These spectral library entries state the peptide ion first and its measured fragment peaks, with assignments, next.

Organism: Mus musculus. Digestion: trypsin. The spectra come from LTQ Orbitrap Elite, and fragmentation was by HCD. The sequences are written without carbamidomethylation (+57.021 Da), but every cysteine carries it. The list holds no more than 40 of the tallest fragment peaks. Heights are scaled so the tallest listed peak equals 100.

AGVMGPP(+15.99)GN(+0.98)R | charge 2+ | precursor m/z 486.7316
127.09 (rel. int. 8) "internal-GP-CO"
129.07 (rel. int. 5) "b2"
129.10 (rel. int. 7)
155.08 (rel. int. 6) "internal-GP"
155.12 (rel. int. 7)
175.12 (rel. int. 25) "y1"
183.11 (rel. int. 13)
189.07 (rel. int. 4) "internal-MG"
199.18 (rel. int. 4)
200.14 (rel. int. 5) "a3"
203.12 (rel. int. 7)
228.13 (rel. int. 46) "b3"
243.12 (rel. int. 4)
244.14 (rel. int. 5)
257.16 (rel. int. 7)
260.11 (rel. int. 4)
272.14 (rel. int. 10) "y2-H2O"
278.65 (rel. int. 6)
279.14 (rel. int. 24) "y5 2+"
283.18 (rel. int. 6)
285.16 (rel. int. 6)
290.15 (rel. int. 8) "y2"
317.13 (rel. int. 7)
347.17 (rel. int. 4) "y3"
383.16 (rel. int. 5) "internal-PP(+15.99)GN(+0.98)"
388.20 (rel. int. 6)
400.18 (rel. int. 5)
443.19 (rel. int. 4) "y4-NH3"
459.23 (rel. int. 7)
460.22 (rel. int. 30) "y4"
539.26 (rel. int. 18)
540.25 (rel. int. 8)
556.28 (rel. int. 12)
557.27 (rel. int. 42) "y5"
596.28 (rel. int. 6)
597.27 (rel. int. 6) "y6-NH3"
613.30 (rel. int. 24)
614.29 (rel. int. 100) "y6"
744.34 (rel. int. 11)
745.33 (rel. int. 56) "y7"
Reliability: 99%